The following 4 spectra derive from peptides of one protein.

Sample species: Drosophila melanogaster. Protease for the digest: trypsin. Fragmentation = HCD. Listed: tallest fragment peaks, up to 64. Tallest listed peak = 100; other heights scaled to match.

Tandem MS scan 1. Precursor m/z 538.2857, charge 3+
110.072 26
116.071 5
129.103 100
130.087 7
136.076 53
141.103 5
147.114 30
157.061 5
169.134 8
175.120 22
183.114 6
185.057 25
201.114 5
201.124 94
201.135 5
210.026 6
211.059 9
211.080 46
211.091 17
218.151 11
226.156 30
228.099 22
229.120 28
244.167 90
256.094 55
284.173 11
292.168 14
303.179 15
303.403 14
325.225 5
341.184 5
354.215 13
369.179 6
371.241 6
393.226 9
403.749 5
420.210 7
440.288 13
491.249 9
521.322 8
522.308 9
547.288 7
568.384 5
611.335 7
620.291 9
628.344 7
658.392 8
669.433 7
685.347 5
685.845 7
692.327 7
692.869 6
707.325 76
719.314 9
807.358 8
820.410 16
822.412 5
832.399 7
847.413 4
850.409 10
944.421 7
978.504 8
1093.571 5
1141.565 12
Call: DLYKGDDHTKPVPK
How sure: firm
Peak annotations: 110.07 imm(H), 129.10 y(1)-H2O, 130.09 y(1)-NH3, 136.08 imm(Y), 147.11 y(1), 201.12 a(2), 226.16 y(2)-H2O, 229.12 b(2), 244.17 y(2), 325.23 y(3)-H2O, 403.75 y(7)²⁺, 440.29 y(4), 547.29 y(10)²⁺, 568.38 y(5), 611.34 y(11)²⁺, 669.43 y(6), 685.35 b(12)²⁺, 685.85 b(12)²⁺ 13C, 692.33 b(6), 692.87 y(12)²⁺, 807.36 b(7), 944.42 b(8), 1093.57 y(10)

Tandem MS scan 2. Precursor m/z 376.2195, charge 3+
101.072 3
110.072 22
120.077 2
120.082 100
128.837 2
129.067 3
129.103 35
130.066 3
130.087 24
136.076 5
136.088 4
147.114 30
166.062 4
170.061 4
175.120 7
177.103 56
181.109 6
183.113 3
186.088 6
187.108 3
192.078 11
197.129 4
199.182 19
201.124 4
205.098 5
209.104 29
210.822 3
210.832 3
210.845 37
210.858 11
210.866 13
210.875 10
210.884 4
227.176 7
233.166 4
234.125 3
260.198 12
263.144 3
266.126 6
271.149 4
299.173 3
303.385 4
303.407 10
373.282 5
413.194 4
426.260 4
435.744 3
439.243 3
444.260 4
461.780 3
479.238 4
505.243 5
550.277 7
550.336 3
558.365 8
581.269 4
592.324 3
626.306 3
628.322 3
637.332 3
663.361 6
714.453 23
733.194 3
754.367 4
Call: GFAHGVGQIIK
How sure: firm
Peak annotations: 101.07 imm(Q), 110.07 imm(H), 120.08 imm(F), 129.10 y(1)-H2O, 130.09 y(1)-NH3, 147.11 y(1), 177.10 a(2), 181.11 internal-AH-CO, 186.09 internal-GQ, 199.18 internal-II-CO, 205.10 b(2), 209.10 internal-AH, 227.18 internal-II, 260.20 y(2), 266.13 internal-AHG, 299.17 internal-GQI, 373.28 y(3), 413.19 b(4), 426.26 y(8)²⁺, 461.78 y(9)²⁺, 558.37 y(5), 626.31 b(7), 714.45 y(7), 754.37 b(8)

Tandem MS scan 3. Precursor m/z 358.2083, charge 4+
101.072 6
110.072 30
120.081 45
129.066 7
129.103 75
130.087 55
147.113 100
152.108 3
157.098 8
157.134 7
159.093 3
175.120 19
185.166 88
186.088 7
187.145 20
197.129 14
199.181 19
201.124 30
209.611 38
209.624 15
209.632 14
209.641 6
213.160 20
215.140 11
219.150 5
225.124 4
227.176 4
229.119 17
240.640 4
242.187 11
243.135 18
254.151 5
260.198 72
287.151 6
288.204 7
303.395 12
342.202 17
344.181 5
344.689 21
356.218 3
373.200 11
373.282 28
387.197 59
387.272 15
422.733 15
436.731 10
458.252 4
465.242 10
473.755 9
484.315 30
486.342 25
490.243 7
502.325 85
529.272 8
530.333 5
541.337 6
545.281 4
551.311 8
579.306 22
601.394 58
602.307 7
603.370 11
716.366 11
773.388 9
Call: FRGFAHGVGQIIK
How sure: firm
Peak annotations: 101.07 imm(Q), 110.07 imm(H), 120.08 imm(F), 129.10 y(1)-H2O, 130.09 y(1)-NH3, 147.11 y(1), 187.15 y(3)²⁺, 242.19 y(2)-H2O, 260.20 y(2), 287.15 b(2)-NH3, 373.28 y(3), 387.20 b(7)²⁺, 436.73 b(8)²⁺, 465.24 b(9)²⁺, 484.32 y(4)-NH3, 529.27 b(10)²⁺, 541.34 y(5)-NH3, 551.31 a(5), 579.31 b(5), 716.37 b(6), 773.39 b(7)

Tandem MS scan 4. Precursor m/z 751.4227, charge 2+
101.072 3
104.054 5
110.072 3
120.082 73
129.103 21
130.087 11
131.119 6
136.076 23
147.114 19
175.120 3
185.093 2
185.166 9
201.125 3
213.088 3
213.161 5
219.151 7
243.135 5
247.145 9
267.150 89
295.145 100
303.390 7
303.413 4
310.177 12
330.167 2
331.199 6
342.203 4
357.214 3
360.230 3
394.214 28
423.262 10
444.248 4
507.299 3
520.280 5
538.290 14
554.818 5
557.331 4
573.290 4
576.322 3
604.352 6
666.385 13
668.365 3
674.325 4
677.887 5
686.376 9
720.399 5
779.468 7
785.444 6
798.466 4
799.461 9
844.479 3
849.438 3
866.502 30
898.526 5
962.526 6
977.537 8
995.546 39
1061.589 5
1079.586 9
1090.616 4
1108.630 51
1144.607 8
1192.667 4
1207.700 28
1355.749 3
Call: FFVLESLKDLYK
How sure: firm
Peak annotations: 120.08 imm(F), 129.10 y(1)-H2O, 130.09 y(1)-NH3, 136.08 imm(Y), 147.11 y(1), 185.17 internal-VL-CO, 201.13 internal-SL, 213.16 internal-VL, 219.15 internal-FV-CO, 243.14 internal-LE, 247.15 internal-FV, 267.15 a(2), 295.15 b(2), 310.18 y(2), 330.17 internal-LES, 342.20 internal-VLE, 357.21 internal-LKD, 360.23 internal-FVL, 394.21 b(3), 423.26 y(3), 444.25 internal-SLKD, 507.30 b(4), 520.28 y(4)-H2O, 538.29 y(4), 554.82 y(9)²⁺, 604.35 y(10)²⁺, 666.39 y(5), 677.89 y(11)²⁺, 779.47 y(6), 866.50 y(7), 977.54 y(8)-H2O, 995.55 y(8), 1079.59 b(9), 1090.62 y(9)-H2O, 1108.63 y(9), 1192.67 b(10), 1207.70 y(10)

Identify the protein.
Citrate transport protein (sea, Q7KSQ0).

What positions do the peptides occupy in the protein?
FRGFAHGVGQIIK (169-181), GFAHGVGQIIK (171-181), FFVLESLKDLYK (207-218), DLYKGDDHTKPVPK (215-228).

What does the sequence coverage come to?
35 of 317 residues, which is 11%.